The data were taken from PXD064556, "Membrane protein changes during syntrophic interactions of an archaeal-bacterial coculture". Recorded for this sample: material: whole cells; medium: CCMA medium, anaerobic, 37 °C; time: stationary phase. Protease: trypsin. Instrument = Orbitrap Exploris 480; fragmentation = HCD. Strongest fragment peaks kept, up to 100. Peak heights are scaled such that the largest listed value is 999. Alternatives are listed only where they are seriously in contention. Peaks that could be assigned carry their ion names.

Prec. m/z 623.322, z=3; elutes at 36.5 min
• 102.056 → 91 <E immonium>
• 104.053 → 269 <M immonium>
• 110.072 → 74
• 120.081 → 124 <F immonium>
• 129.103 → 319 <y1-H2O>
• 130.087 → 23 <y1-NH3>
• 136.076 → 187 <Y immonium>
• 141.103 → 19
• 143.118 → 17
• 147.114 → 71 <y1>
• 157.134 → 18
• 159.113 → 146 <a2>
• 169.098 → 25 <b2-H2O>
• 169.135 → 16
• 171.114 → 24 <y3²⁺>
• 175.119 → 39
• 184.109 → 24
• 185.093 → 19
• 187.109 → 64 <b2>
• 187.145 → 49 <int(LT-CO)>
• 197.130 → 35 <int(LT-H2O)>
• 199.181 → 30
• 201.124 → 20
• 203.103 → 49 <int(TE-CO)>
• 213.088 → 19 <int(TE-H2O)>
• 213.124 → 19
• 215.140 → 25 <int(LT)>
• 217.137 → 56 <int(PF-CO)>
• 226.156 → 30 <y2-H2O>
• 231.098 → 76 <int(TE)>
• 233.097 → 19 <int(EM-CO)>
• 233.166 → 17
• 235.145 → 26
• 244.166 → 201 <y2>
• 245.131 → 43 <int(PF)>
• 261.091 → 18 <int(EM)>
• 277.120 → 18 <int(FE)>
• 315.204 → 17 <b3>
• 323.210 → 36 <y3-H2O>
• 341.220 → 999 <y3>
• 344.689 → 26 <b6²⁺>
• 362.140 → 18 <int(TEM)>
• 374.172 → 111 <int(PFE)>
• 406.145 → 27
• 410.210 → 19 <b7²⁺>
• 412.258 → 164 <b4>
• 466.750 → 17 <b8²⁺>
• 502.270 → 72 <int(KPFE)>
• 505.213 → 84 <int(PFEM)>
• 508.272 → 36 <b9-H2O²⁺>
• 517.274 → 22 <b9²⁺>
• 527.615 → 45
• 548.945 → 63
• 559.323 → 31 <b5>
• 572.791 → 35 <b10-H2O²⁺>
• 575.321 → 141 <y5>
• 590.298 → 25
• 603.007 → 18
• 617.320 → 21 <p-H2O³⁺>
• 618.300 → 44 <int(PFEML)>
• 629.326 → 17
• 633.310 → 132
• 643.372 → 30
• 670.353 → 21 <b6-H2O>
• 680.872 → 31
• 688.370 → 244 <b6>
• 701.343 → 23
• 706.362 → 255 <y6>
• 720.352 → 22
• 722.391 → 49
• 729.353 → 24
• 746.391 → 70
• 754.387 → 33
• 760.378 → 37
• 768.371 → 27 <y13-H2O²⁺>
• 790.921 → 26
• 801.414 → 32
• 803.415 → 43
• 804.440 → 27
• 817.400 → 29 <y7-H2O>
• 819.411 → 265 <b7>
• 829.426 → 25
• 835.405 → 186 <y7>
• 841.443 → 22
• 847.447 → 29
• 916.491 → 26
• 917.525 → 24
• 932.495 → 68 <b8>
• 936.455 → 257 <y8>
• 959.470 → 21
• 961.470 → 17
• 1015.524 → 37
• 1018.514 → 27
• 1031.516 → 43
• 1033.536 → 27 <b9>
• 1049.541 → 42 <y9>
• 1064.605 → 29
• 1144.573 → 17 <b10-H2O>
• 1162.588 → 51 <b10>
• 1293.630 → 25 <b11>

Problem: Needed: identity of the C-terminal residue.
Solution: It is lysine (K).

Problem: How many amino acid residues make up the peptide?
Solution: Length: 16 residues.

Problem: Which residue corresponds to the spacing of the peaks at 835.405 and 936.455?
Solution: Gap 101.050: threonine (T), residue mass 101.048.

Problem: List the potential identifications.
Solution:
#1 SVKPFEMLTEMYAPPK (prob. 0.99)

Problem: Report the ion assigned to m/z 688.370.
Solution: The signal at m/z 688.370 is annotated b6: the first 6 residues (SVKPFE), charge 1+.

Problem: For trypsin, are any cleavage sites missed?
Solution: The peptide contains none.

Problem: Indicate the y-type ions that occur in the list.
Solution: y1, y2, y3, y5, y6, y7, y8 and y9.

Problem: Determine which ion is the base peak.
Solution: That peak, m/z 341.220, is y3: the last 3 residues (PPK), charge 1+.